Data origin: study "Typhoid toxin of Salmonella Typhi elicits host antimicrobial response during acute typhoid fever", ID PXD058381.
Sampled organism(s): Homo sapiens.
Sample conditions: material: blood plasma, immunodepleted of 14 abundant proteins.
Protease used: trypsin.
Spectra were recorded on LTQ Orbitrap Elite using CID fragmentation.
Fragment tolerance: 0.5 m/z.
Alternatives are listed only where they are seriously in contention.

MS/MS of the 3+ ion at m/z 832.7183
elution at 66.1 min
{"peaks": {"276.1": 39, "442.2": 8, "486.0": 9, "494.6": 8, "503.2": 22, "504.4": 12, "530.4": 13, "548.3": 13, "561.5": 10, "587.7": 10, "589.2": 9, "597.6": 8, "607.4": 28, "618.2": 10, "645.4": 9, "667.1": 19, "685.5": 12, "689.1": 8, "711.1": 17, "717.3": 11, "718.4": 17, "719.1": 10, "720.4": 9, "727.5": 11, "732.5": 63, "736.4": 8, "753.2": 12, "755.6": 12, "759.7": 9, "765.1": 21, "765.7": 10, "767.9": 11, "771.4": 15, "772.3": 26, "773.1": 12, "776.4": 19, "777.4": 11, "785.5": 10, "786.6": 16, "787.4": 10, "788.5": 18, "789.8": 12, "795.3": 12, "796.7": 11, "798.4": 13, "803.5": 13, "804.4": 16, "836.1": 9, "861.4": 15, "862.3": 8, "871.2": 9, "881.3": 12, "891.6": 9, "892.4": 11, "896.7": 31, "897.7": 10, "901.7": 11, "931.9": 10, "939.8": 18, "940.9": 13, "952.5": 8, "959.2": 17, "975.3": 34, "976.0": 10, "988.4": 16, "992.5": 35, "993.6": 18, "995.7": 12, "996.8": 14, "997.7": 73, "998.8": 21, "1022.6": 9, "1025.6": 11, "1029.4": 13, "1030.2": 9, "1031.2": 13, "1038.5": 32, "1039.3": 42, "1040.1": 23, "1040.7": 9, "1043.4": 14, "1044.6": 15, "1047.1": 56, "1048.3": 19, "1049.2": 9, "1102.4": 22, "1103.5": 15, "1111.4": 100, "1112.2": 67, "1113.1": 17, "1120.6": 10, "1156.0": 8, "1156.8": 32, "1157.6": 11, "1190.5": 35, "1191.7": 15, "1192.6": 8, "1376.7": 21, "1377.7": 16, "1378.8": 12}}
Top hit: C(pyrocam)FKEHSSLAFWKTDASDVKPC(cam)
Estimated confidence: 70%
Alternatives: another sequence or form (30%)
Fragment assignments: b19^2 = 1111.4, b17^2 = 997.7, b18^2 = 1047.1, y18^2 = 1039.3, y2 = 276.1, b10 = 1190.5, y9 = 992.5, y17^2 = 975.3, b18-H2O^2 or b18-NH3^2 = 1038.5, b15^2 = 896.7, b6 = 772.3, y4 = 503.2, y7 = 776.4, y9 iso1 = 993.6, b10 iso1 = 1191.7, b14^2 = 861.4, b9 = 1043.4, b13^2 = 803.5, b4 = 548.3, b6 iso1 = 773.1, y7 iso1 = 777.4, y12^2 = 727.5, y10 = 1120.6, y5 = 618.2